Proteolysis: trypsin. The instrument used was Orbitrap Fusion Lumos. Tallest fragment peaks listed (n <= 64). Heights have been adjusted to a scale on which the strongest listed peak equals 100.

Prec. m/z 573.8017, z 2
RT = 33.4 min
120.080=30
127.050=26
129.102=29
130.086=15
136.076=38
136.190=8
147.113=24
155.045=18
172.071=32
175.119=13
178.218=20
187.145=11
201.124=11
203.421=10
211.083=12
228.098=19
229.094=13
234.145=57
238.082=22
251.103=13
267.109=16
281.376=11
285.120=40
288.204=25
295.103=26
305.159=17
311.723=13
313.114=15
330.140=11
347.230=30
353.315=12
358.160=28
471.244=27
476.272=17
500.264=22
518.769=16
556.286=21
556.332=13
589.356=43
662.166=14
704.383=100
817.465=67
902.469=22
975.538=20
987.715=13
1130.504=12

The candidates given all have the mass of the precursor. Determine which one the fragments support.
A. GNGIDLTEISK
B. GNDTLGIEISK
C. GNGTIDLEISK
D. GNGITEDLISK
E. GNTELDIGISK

GNGTIDLEISK, listed as C. Ion matches (b and y): 7 for A, 7 for B, 11 for C, 7 for D and 5 for E.

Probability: 0.99
What each peak is: 129.102 [y1-H2O+], 130.086 [y1-NH3+], 147.113 [y1+], 155.045 [b2-NH3+], 172.071 [b2+], 201.124 [internal-IS], 211.083 [b3-H2O+], 229.094 [b3+], 234.145 [y2+], 313.114 [b4-NH3+], 330.140 [b4+], 347.230 [y3+], 358.160 [internal-DLE], 471.244 [internal-IDLE], 476.272 [y4+], 589.356 [y5+], 704.383 [y6+], 817.465 [y7+], 975.538 [y9+]